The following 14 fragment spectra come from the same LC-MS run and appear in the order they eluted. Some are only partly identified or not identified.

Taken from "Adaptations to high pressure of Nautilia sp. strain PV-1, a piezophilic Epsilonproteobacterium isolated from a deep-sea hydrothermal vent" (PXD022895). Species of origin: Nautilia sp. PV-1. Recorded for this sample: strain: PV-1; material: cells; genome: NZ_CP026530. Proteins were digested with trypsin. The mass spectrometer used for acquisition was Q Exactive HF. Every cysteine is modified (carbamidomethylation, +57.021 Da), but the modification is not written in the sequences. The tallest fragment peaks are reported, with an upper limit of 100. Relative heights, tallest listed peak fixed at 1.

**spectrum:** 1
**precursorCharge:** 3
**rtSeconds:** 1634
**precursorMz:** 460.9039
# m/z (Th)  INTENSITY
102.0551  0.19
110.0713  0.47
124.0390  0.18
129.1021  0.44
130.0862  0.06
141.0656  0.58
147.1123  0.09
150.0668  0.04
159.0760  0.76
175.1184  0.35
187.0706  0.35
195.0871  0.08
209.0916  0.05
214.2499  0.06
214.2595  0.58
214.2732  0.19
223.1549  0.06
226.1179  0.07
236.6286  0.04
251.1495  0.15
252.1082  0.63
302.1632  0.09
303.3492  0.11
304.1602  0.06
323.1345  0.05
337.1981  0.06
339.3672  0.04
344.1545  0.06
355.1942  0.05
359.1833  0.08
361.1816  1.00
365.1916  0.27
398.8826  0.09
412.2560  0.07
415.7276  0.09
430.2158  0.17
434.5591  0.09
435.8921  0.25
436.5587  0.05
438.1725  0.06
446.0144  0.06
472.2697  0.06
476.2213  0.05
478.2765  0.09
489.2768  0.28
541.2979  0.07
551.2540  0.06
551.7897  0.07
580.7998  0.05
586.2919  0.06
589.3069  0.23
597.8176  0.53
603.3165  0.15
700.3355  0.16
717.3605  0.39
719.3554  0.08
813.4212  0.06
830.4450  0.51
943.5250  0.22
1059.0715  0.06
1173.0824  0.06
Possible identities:
* GEGGHLLNNKGER (prob. 0.99)
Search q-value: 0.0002
Neutral mass: 1379.690 Da
Matched peaks: 102.0551: Imm-E, 110.0713: Imm-H, 159.0760: a2, 175.1184: y1, 187.0706: b2, 195.0871: GH internal, 223.1549: HL-CO internal, 236.6286: y4-NH3++, 251.1495: HL internal, 252.1082: GGH internal, 302.1632: y5++, 304.1602: y2, 344.1545: y3-NH3, 359.1833: y6++, 361.1816: y3, 365.1916: GGHL internal, 398.8826: y11+++, 415.7276: y7++, 438.1725: b5, 472.2697: y8++, 478.2765: HLLN internal, 489.2768: y4, 551.2540: b6, 586.2919: y5-NH3, 589.3069: y11-NH3++, 597.8176: y11++, 603.3165: y5, 700.3355: y6-NH3, 717.3605: y6, 813.4212: y7-NH3, 830.4450: y7, 943.5250: y8

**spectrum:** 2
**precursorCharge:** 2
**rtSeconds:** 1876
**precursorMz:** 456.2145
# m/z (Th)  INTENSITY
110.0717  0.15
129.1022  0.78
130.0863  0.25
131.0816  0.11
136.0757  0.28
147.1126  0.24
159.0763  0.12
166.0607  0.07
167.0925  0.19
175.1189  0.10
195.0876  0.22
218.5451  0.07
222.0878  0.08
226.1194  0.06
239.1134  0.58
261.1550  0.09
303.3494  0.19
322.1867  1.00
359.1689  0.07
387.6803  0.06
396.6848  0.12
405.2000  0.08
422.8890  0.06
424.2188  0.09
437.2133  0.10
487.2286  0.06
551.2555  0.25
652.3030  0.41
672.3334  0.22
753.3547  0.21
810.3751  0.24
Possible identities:
* TGTTNDFR (prob. 0.99)
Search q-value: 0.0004
Neutral mass: 910.414 Da
Matched peaks: 131.0816: a2, 159.0763: b2, 175.1189: y1, 322.1867: y2, 396.6848: y7-H2O++, 437.2133: y3, 551.2555: y4, 652.3030: y5, 753.3547: y6, 810.3751: y7

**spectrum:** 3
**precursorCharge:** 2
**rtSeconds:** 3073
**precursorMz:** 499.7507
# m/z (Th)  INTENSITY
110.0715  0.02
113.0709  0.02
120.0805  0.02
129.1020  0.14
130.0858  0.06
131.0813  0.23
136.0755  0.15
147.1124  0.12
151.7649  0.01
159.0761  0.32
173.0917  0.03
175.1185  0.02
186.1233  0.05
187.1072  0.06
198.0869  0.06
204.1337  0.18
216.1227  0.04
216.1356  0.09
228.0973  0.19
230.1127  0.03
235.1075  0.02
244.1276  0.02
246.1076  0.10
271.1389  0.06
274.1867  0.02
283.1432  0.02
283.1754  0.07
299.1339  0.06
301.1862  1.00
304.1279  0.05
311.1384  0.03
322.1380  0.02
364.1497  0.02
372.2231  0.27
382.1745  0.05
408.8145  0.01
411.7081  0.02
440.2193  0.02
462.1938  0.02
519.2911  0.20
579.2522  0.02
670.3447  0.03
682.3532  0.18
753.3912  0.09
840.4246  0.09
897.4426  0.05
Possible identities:
* TGSAYFAPGK (prob. 0.99)
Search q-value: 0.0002
Neutral mass: 997.487 Da
Matched peaks: 120.0805: Imm-F, 129.1020: y1-H2O, 130.0858: y1-NH3, 131.0813: a2, 136.0755: Imm-Y, 147.1124: y1, 159.0761: b2, 186.1233: y2-H2O, 187.1072: y2-NH3, 204.1337: y2, 228.0973: b3-H2O, 235.1075: AY internal, 246.1076: b3, 283.1432: YF-CO internal, 283.1754: y3-H2O, 299.1339: b4-H2O, 301.1862: y3, 304.1279: SAY-H2O internal, 311.1384: YF internal, 322.1380: SAY internal, 372.2231: y4, 382.1745: AYF internal, 411.7081: y8-H2O++, 440.2193: y9-H2O++, 462.1938: b5-H2O, 519.2911: y5, 682.3532: y6, 753.3912: y7, 840.4246: y8, 897.4426: y9

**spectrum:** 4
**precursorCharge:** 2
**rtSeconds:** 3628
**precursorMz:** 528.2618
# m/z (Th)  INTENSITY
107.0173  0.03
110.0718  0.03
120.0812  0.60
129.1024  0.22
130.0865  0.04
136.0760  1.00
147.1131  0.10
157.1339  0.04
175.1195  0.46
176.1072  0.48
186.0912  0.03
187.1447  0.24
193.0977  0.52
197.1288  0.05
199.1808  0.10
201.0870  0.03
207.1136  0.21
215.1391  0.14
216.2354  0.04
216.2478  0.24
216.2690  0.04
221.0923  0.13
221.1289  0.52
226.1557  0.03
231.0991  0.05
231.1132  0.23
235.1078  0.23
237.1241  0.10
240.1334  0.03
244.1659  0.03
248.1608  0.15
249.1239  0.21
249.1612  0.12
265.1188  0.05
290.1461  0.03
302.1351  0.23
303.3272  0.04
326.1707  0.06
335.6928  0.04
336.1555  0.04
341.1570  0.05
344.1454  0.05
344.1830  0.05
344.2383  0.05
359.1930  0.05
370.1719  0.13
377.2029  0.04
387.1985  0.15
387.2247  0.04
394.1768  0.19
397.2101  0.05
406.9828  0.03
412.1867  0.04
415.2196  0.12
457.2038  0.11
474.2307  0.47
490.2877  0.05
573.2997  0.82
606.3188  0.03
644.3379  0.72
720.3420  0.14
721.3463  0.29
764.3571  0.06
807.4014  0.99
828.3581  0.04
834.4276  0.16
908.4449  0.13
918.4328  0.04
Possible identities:
* FTYSVAPDR (prob. 0.99)
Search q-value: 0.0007
Neutral mass: 1054.509 Da
Matched peaks: 120.0812: Imm-F, 136.0760: Imm-Y, 175.1195: y1, 221.1289: a2, 231.1132: b2-H2O, 237.1241: TY-CO internal, 249.1239: b2, 265.1188: TY internal, 290.1461: y2, 370.1719: y3-NH3, 387.1985: y3, 394.1768: b3-H2O, 412.1867: b3, 644.3379: y6, 807.4014: y7, 908.4449: y8

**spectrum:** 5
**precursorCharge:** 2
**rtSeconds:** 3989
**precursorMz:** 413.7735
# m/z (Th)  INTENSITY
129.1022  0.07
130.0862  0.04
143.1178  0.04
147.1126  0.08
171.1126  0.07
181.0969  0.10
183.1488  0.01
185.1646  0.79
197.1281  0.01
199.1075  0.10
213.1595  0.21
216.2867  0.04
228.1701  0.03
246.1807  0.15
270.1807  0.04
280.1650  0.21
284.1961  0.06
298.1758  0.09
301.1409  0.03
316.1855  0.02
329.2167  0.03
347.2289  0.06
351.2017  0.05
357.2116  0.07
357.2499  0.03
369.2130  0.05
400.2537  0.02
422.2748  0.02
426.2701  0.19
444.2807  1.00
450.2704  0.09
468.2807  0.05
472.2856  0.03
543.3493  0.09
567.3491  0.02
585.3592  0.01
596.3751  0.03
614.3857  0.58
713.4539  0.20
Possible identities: no peptide assigned
Neutral mass: 825.532 Da

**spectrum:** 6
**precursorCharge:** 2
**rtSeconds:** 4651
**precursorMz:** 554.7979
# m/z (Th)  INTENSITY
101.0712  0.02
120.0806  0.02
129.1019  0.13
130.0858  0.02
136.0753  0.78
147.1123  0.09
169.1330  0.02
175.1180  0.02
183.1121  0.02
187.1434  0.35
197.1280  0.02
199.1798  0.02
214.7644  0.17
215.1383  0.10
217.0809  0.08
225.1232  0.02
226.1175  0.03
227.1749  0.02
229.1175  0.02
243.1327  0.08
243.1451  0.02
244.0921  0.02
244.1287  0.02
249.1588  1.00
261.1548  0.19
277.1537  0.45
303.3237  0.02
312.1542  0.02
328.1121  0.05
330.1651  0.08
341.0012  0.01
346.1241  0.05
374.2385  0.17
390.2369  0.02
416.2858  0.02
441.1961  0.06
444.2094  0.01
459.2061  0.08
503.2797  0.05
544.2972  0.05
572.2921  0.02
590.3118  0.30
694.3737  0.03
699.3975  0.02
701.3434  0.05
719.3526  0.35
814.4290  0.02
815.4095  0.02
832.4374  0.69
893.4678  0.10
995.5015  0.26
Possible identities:
* IYLESELNK (prob. 0.99)
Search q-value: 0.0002
Neutral mass: 1107.581 Da
Matched peaks: 129.1019: y1-H2O, 130.0858: y1-NH3, 136.0753: Imm-Y, 147.1123: y1, 215.1383: LE-CO internal, 217.0809: ES internal, 225.1232: LE-H2O internal, 243.1327: LE internal, 243.1451: y2-H2O, 244.1287: y2-NH3, 249.1588: a2, 261.1548: y2, 277.1537: b2, 312.1542: LES-H2O internal, 328.1121: ESE-H2O internal, 330.1651: LES internal, 346.1241: ESE internal, 374.2385: y3, 390.2369: b3, 444.2094: SELN internal, 459.2061: LESE internal, 503.2797: y4, 590.3118: y5, 701.3434: y6-H2O, 719.3526: y6, 814.4290: y7-H2O, 815.4095: y7-NH3, 832.4374: y7, 995.5015: y8

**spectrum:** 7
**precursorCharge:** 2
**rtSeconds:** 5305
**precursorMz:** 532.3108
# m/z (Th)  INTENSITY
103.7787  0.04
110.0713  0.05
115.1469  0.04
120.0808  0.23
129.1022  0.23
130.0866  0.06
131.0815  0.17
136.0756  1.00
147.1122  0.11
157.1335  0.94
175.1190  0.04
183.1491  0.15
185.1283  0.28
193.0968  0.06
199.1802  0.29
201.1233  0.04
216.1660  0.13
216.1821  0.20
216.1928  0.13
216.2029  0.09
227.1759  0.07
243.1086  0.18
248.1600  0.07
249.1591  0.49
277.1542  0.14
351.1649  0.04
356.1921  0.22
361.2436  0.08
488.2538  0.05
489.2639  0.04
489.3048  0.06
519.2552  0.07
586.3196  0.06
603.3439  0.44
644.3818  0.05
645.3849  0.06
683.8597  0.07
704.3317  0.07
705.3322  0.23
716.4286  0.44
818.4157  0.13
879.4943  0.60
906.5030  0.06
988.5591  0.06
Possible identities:
* ALYINQLTK (prob. 0.99)
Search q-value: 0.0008
Neutral mass: 1062.607 Da
Matched peaks: 129.1022: y1-H2O, 130.0866: y1-NH3, 136.0756: Imm-Y, 147.1122: y1, 157.1335: a2, 185.1283: b2, 243.1086: NQ internal, 248.1600: y2, 249.1591: LY-CO internal, 277.1542: LY internal, 356.1921: INQ internal, 361.2436: y3, 489.3048: y4, 519.2552: YINQ internal, 586.3196: y5-NH3, 603.3439: y5, 716.4286: y6, 879.4943: y7

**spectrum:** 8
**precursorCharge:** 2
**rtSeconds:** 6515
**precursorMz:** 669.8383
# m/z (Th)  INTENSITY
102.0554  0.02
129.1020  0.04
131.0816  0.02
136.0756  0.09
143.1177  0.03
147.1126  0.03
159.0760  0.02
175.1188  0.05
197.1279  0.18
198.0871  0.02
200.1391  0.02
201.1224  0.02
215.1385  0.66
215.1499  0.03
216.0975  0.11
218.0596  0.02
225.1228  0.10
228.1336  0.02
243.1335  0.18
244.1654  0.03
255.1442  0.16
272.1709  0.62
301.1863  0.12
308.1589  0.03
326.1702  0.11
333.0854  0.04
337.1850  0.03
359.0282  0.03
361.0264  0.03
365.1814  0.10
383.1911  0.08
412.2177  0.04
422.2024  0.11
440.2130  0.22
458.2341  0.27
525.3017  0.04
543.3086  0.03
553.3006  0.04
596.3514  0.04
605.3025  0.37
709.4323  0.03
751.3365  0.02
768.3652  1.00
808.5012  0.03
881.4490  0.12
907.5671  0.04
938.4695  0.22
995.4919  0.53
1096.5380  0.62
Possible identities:
* ELTGGIYFGEPR (prob. 0.99)
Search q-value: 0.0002
Neutral mass: 1337.662 Da
Matched peaks: 102.0554: a1, 131.0816: TG-CO internal, 136.0756: Imm-Y, 159.0760: TG internal, 175.1188: y1, 198.0871: TGG-H2O internal, 215.1385: a2, 216.0975: TGG internal, 225.1228: b2-H2O, 228.1336: GGI internal, 243.1335: b2, 255.1442: y2-NH3, 272.1709: y2, 326.1702: b3-H2O, 383.1911: b4-H2O, 440.2130: b5-H2O, 458.2341: y4, 553.3006: b6-H2O, 605.3025: y5, 751.3365: y6-NH3, 768.3652: y6, 995.4919: y9, 1096.5380: y10

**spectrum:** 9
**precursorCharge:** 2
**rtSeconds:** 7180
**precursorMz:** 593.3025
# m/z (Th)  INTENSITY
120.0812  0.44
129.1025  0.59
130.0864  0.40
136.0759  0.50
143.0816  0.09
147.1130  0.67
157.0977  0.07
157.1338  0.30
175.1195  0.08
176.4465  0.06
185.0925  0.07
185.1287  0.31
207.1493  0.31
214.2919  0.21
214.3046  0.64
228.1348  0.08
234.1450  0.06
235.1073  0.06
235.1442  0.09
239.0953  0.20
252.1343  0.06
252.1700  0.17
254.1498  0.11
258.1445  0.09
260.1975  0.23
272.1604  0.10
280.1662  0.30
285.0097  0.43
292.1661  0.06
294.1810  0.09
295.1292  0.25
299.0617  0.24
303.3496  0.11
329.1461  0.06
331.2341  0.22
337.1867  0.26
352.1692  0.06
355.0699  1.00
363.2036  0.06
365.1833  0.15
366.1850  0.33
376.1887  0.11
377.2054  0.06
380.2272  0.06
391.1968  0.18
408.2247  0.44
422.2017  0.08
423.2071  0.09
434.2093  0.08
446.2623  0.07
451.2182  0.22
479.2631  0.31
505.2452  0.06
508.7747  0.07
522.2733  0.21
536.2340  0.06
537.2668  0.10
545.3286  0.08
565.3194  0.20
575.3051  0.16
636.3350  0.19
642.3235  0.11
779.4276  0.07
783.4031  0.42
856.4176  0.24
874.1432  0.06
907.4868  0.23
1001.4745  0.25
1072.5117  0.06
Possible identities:
* LASMFVENFK (prob. 0.99)
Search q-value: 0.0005
Neutral mass: 1184.590 Da
Matched peaks: 120.0812: Imm-F, 129.1025: y1-H2O, 130.0864: y1-NH3, 147.1130: y1, 157.1338: a2, 185.1287: b2, 254.1498: b3-H2O, 272.1604: b3, 294.1810: y2, 376.1887: FVE internal, 391.1968: y3-NH3, 408.2247: y3, 537.2668: y4, 636.3350: y5, 783.4031: y6, 1001.4745: y8, 1072.5117: y9

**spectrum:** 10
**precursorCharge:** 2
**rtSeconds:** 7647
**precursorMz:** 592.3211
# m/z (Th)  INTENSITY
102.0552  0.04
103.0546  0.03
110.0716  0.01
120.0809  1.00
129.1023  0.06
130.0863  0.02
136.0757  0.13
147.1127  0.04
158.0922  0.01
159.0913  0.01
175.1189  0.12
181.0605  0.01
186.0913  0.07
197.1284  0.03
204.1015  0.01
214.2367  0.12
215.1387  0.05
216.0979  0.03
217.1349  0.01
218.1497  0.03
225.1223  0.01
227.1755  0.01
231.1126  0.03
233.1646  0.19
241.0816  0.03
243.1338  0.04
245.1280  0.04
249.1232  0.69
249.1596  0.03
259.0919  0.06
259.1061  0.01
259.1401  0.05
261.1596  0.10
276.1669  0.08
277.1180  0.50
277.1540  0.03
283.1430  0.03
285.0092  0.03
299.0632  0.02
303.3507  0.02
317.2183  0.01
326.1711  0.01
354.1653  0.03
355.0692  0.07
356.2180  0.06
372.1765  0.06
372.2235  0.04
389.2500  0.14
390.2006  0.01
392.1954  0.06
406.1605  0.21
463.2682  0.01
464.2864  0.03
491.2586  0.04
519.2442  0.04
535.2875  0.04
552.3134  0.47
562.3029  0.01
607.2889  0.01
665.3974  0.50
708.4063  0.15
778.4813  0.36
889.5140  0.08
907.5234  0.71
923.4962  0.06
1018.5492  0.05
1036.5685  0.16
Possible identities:
* FEELLYLTR (prob. 0.99)
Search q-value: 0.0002
Neutral mass: 1182.628 Da
Matched peaks: 102.0552: Imm-E, 120.0809: Imm-F, 136.0757: Imm-Y, 158.0922: y1-NH3, 175.1189: y1, 197.1284: LT-H2O internal, 215.1387: LT internal, 225.1223: EL-H2O internal, 227.1755: LL internal, 241.0816: EE-H2O internal, 243.1338: EL internal, 249.1232: a2, 249.1596: LY-CO internal, 259.0919: EE internal, 259.1061: b2-H2O, 259.1401: y2-NH3, 276.1669: y2, 277.1180: b2, 277.1540: LY internal, 354.1653: EEL-H2O internal, 356.2180: ELL internal, 372.1765: EEL internal, 372.2235: y3-NH3, 389.2500: y3, 406.1605: b3, 519.2442: b4, 535.2875: y4-NH3, 552.3134: y4, 665.3974: y5, 778.4813: y6, 889.5140: y7-H2O, 907.5234: y7, 1018.5492: y8-H2O, 1036.5685: y8
Further peaks fit a co-eluting peptide: FLSQPFFVAK, 2+, precursor 592.33. Ions: 147.1127: y1, 218.1497: y2, 261.1596: b2, 317.2183: y3, 464.2864: y4, 708.4063: y6, 923.4962: y8

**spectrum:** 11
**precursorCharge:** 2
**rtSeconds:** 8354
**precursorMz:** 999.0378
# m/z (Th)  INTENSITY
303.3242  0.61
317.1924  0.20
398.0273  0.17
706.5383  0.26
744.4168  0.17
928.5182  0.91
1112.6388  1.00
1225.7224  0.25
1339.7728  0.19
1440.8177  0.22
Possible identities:
* EIADQTNLLALNAAIEAAR (prob. 0.90)
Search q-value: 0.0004
Neutral mass: 1996.061 Da
Matched peaks: 317.1924: y3, 928.5182: y9, 1112.6388: y11, 1225.7224: y12, 1339.7728: y13, 1440.8177: y14

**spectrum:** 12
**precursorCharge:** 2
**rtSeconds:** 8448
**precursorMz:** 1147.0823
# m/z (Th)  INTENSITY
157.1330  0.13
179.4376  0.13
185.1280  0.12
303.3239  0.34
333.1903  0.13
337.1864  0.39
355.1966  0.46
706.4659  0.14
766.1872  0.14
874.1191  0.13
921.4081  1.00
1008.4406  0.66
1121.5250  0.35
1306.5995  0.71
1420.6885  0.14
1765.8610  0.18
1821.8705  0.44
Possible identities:
* AISTVGPTFINALSPCTTEWK (prob. 0.90)
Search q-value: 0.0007
Neutral mass: 2292.150 Da
Matched peaks: 157.1330: a2, 185.1280: b2, 333.1903: y2, 355.1966: b4-H2O, 921.4081: y7, 1008.4406: y8, 1121.5250: y9, 1306.5995: y11, 1821.8705: y16

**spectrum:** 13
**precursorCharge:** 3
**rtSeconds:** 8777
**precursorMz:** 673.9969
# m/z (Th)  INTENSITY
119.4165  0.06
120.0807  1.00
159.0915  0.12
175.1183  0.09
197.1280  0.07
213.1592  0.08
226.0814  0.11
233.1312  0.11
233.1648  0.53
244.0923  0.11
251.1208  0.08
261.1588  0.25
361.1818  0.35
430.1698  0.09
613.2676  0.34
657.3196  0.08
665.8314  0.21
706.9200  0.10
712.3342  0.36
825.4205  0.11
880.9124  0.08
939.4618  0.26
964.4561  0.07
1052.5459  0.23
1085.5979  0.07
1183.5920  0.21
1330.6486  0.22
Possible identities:
* FLNEWFMLNIVHDGER (prob. 0.99)
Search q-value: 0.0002
Neutral mass: 2018.969 Da
Matched peaks: 120.0807: Imm-F, 159.0915: Imm-W, 175.1183: y1, 213.1592: IV internal, 226.0814: NE-H2O internal, 233.1648: a2, 244.0923: NE internal, 261.1588: b2, 361.1818: y3, 430.1698: NEW internal, 613.2676: y5, 657.3196: y11-NH3++, 665.8314: y11++, 712.3342: y6, 825.4205: y7, 939.4618: y8, 1052.5459: y9, 1183.5920: y10, 1330.6486: y11

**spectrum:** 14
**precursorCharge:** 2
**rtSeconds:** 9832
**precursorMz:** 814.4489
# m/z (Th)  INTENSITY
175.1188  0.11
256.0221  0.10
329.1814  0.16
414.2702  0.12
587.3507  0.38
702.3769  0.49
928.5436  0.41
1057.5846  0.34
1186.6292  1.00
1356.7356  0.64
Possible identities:
* TGIGIEELLDAIVER (prob. 0.99)
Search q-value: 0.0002
Neutral mass: 1626.883 Da
Matched peaks: 175.1188: y1, 329.1814: b4, 587.3507: y5, 702.3769: y6, 928.5436: y8, 1057.5846: y9, 1186.6292: y10, 1356.7356: y12